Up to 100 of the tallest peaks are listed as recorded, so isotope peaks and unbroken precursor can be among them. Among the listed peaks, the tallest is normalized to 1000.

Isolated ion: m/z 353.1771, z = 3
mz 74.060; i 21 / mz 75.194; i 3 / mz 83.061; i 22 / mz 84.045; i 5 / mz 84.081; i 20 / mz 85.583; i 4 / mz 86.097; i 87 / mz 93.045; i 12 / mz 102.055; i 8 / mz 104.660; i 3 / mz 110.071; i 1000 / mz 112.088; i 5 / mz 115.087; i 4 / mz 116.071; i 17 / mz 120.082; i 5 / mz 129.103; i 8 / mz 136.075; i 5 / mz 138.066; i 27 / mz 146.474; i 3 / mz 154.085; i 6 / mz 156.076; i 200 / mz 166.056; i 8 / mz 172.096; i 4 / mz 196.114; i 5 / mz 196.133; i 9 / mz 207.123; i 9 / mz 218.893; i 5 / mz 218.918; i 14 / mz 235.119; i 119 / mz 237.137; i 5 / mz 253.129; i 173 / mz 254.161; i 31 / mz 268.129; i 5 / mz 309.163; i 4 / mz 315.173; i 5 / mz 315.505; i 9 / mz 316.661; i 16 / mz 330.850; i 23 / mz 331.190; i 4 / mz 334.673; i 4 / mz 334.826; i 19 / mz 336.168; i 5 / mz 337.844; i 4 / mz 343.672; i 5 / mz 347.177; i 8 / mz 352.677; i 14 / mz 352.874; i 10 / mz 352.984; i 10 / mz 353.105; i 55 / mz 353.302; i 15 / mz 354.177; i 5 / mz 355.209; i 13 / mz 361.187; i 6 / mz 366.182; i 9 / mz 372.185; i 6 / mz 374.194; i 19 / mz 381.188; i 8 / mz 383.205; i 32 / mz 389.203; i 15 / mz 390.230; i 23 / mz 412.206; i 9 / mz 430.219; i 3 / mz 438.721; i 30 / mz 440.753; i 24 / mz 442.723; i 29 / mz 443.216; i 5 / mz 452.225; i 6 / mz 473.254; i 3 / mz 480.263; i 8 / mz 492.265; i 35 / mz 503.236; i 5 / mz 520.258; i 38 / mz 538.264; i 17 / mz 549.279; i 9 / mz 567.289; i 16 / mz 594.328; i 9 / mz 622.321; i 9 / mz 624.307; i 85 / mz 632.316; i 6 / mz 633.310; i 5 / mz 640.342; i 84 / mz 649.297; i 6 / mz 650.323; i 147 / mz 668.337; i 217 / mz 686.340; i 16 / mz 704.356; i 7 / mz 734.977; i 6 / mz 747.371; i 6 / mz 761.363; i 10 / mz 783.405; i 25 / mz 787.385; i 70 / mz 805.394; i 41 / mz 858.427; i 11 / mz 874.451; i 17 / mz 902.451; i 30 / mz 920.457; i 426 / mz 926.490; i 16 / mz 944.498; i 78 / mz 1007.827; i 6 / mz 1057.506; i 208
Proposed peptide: HPREPSTPH 0.99
Precursor mass error: -0.6 ppm; Matched intensity: 67%; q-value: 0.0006; Precursor neutral mass: 1056.509 Da; Residues the ladder does not order: S6-T7
Fragment ions:
m/z 156.076: y1
m/z 253.129: y2
m/z 538.264: y5
m/z 412.206: y7^2+
m/z 920.457: y8
m/z 235.119: b2
m/z 196.114: b3^2+
m/z 520.258: b4
m/z 309.163: b5^2+
m/z 805.394: b7
m/z 902.451: b8
m/z 138.066: y1-18
m/z 336.168: y3-18
m/z 649.297: y6-18
m/z 374.194: b3-17
m/z 503.236: b4-17
m/z 686.340: b6-18
m/z 343.672: b6-18^2+
m/z 787.385: b7-18
m/z 442.723: b8-18^2+
m/z 443.216: b8-17^2+
m/z 207.123: a2
m/z 492.265: a4
m/z 874.451: a8
m/z 347.177: p-18^3+
m/z 254.161: int PR
m/z 383.205: int PRE
m/z 567.289: int PREPS
m/z 668.337: int PREPST
m/z 74.060: immonium T
m/z 84.045: immonium E-18
m/z 102.055: immonium E
m/z 110.071: immonium H
m/z 112.088: immonium R-17

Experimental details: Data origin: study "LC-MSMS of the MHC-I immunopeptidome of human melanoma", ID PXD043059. Species of origin: Homo sapiens. Sample details: extract: MHC class I immunoprecipitated peptides. The peptides were not produced by a protease digestion step. Instrument used: orbitrap.